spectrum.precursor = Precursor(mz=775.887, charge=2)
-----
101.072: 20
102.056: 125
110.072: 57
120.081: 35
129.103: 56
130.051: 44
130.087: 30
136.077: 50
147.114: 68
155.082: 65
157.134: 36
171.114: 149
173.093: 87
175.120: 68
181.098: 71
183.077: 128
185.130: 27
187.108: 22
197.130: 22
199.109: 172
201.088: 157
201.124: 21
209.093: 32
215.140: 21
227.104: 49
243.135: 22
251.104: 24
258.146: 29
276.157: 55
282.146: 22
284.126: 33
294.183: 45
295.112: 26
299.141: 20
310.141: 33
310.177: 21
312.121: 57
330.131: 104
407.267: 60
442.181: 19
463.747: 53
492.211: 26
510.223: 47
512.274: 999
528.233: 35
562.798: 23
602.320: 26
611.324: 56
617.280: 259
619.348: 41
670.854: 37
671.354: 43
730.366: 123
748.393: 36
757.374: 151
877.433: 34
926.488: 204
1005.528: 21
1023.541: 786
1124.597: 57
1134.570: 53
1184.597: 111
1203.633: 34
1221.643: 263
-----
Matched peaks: a_1+ (102.056) | y_1-H2O+ (129.103) | y_1-NH3+ (130.087) | y_1+ (147.114) | int(PT-CO) (171.114) | a_2+ (173.093) | int(PT-H2O) (181.098) | b_2-H2O+ (183.077) | int(PV) (197.130) | int(PT) (199.109) | b_2+ (201.088) | int(EP-H2O) (209.093) | int(EP) (227.104) | y_2-H2O+ (258.146) | y_2+ (276.157) | int(PPV) (294.183) | b_3-H2O+ (312.121) | b_3+ (330.131) | int(PPVL) (407.267) | y_8++ (463.747) | b_5-H2O+ (510.223) | y_9++ (512.274) | b_5+ (528.233) | y_10++ (562.798) | y_11-H2O++ (602.320) | y_11++ (611.324) | y_5+ (617.280) | int(PPVLPD) (619.348) | y_6+ (730.366) | y_8+ (926.488) | y_9-H2O+ (1005.528) | y_9+ (1023.541) | y_10+ (1124.597) | y_11-H2O+ (1203.633) | y_11+ (1221.643)
Possible identities: {"EAEPTPPVLPDEEK": "very high"}
PTMs: none; Matched intensity: 79%; Protein: CRACD-like protein (CRACDL, Q6NV74); Protein positions: 438-451; Order taken from the database: E1-A2, P7-V8, P10-E12

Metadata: This one is from Homo sapiens. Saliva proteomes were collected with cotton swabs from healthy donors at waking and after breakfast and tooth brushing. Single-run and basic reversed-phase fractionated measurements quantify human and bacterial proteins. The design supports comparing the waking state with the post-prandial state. The sample: material: saliva; clinical group: healthy; fraction: 8. The peptides result from digestion with trypsin. Fragmentation: HCD.